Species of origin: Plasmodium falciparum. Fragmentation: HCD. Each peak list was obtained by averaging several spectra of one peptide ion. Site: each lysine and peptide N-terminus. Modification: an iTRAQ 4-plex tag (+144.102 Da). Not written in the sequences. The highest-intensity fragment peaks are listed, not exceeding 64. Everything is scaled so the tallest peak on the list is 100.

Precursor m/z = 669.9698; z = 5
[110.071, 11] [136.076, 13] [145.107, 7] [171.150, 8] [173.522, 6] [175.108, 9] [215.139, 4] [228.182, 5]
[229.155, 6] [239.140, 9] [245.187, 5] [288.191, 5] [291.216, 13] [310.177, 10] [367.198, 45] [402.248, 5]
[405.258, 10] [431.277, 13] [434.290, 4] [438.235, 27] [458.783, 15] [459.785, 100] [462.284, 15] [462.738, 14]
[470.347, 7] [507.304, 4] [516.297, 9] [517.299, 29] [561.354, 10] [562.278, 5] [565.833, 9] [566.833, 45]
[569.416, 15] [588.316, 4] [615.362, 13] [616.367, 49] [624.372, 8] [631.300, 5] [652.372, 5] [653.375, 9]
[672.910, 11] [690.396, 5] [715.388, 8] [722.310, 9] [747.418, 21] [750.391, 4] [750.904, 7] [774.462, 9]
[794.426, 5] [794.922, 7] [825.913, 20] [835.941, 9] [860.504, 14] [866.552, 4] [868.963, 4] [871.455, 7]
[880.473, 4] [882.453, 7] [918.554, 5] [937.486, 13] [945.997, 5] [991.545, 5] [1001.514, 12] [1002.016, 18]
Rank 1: FGIVEGLMTTVHASTANQLVVDGPSKGGK
Certainty: confident
Modifications: only the fixed ones
Chemical formula: C139[13C]9H245N38[15N]3O44S
Explained intensity: 57%
Backbone bonds with an ion: 19 of 28
Order taken from the database: F1-I3, T9-H12, T15-A16, P24-K26
Ions assigned:
* 459.785 = y7++
* 616.367 = y10++
* 566.833 = y9++
* 517.299 = y8++
* 747.418 = b6
* 1002.016 = b18++ isotope
* 462.284 = b3
* 860.504 = b7
* 431.277 = y6++
* 291.216 = y1
* 937.486 = b17++
* 1001.514 = b18++
* 110.071 = immonium H
* 672.910 = y11++
* 561.354 = b4
* 405.258 = y3
* 835.941 = b15-H2O++
* 715.388 = b12++
* 871.455 = b16-H2O++
* 794.922 = b14++ isotope
* 750.904 = b13++
* 145.107 = cleaved tag
* 991.545 = b8
* 690.396 = b5
* 794.426 = b14++
* 434.290 = a3
* 880.473 = b16++